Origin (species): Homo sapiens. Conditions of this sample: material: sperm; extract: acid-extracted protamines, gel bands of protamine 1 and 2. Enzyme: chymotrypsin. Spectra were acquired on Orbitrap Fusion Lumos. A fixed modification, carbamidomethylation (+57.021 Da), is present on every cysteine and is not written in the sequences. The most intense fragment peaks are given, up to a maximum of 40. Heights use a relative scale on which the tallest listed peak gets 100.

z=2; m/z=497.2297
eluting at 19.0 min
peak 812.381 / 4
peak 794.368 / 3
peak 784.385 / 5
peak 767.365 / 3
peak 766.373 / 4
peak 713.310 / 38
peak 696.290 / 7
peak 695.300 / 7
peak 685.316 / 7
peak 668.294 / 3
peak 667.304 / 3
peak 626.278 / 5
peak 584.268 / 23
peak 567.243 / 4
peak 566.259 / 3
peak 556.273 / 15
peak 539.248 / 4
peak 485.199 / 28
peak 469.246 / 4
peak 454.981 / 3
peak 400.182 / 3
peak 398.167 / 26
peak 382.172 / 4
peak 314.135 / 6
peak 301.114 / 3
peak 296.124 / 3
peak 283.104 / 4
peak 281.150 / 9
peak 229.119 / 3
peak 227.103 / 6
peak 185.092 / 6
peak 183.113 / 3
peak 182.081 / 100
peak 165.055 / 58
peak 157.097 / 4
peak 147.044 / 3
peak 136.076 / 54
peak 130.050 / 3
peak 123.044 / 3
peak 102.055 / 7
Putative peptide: GNSPDLEVY - 0.45; or EAPGDDKVY - 0.10
Fragment matches, taking the likeliest candidate: 182.08 y1 +Y | 281.15 y2 +V | 584.27 b6 | 713.31 b7 +E | 812.38 b8 +V | 566.26 b6-18 | 567.24 b6-17 | 695.30 b7-18 | 696.29 b7-17 | 794.37 b8-18 | 556.27 a6 | 685.32 a7 | 784.39 a8 | 157.10 int(SP-28) | 185.09 int(SP) | 229.12 int(DL) | 102.06 imm E | 136.08 imm Y